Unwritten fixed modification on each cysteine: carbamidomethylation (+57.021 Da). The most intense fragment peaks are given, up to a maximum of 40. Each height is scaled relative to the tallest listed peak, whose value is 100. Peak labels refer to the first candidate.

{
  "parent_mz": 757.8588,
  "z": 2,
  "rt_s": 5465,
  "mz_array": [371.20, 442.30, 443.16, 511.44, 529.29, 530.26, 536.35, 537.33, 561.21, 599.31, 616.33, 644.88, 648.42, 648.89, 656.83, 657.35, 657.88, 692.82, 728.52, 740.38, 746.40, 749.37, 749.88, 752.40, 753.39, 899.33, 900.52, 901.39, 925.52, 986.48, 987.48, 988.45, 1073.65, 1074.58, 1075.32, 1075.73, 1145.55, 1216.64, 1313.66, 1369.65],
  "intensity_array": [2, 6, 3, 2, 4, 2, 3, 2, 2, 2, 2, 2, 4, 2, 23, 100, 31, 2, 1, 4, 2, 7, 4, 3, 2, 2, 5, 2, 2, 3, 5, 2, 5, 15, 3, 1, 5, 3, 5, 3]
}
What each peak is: 536.35 [y4+] | 752.40 [y6+] | 986.48 [y8+] | 1073.65 [y9+] | 656.83 [y12++] | 371.20 [b4+] | 442.30 [b5+] | 529.29 [b6+] | 616.33 [b7+]
Likeliest peptide: MAPAASSFSEEFLK (confidence 99%)
Molecular formula: C68H103N15O22S; Matched intensity: 18%; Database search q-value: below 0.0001; Protein: E1 ubiquitin-activating enzyme (AB1Y20_007179, A0AB34IWQ4); Species: Prymnesium parvum; Neutral mass: 1513.703 Da

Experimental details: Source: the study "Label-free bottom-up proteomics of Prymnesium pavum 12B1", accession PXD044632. Origin (species): Prymnesium parvum. Recorded for this sample: strain: 12B1; material: lyophilized cell pellet; extract: tryptic peptides (urea/SDS lysate). The peptides result from digestion with trypsin. For these measurements the instrument was Orbitrap Fusion and fragmentation was done by CID. Expect fragment mass errors of up to 0.5 m/z.